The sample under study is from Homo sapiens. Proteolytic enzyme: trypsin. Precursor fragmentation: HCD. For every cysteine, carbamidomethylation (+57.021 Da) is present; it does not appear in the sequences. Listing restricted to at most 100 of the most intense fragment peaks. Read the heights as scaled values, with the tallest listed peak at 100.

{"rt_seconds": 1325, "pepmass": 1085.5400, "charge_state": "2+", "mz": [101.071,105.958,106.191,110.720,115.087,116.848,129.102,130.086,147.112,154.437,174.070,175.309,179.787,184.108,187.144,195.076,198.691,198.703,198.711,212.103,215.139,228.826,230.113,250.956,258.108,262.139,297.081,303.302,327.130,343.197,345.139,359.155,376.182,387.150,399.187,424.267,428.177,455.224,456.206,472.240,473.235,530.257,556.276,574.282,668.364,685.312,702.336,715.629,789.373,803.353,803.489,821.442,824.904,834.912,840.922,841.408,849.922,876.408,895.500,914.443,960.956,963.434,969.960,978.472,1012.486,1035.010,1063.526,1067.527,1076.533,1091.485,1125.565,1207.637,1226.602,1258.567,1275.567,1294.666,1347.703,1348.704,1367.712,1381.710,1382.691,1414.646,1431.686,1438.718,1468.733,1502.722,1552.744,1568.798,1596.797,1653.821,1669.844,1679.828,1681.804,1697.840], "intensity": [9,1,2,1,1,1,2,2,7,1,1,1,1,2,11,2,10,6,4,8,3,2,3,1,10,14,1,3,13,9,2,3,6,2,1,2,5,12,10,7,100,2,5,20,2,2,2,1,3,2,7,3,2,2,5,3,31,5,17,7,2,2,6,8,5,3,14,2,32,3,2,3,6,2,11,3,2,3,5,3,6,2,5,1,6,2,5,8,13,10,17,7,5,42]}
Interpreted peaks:
Imm-Q 101.071
y1-H2O 129.102
y1-NH3 130.086
y1 147.112
int. PN-CO 184.108
a2 187.144
int. PN 212.103
b2 215.139
int. QT 230.113
int. QE 258.108
y2 262.139
int. PND 327.130
b3 343.197
y3-NH3 359.155
y3 376.182
int. PVAR 424.267
int. TPND 428.177
y4-H2O 455.224
y4-NH3 456.206
b4 472.240
y4 473.235
y5-H2O 556.276
y5 574.282
b6 668.364
y6-NH3 685.312
y6 702.336
y7 789.373
b17-NH3²⁺ 840.922
y17-NH3²⁺ 841.408
y17²⁺ 849.922
y8 876.408
b8 895.500
y18²⁺ 914.443
y9 963.434
y19-NH3²⁺ 969.960
y19²⁺ 978.472
b20²⁺ 1012.486
y20²⁺ 1035.010
p-H2O²⁺ 1076.533
y11 1091.485
b12 1207.637
y13 1275.567
b13 1294.666
b14 1381.710
y14-NH3 1414.646
y14 1431.686
b15 1468.733
y15 1502.722
a16 1568.798
b16 1596.797
a17 1669.844
b17-H2O 1679.828
y17-NH3 1681.804
b17 1697.840
Candidate: TLQEPVARPSGASSSQTPNDK (99%)
PTMs: none; Formula: C89H148N28O35; Intensity explained: 80%; Protein: tRNA-uridine aminocarboxypropyltransferase 2 (DTWD2, Q8NBA8); Measured neutral mass: 2169.065 Da; Order taken from the database: P5-V6, P9-S10, G11-A12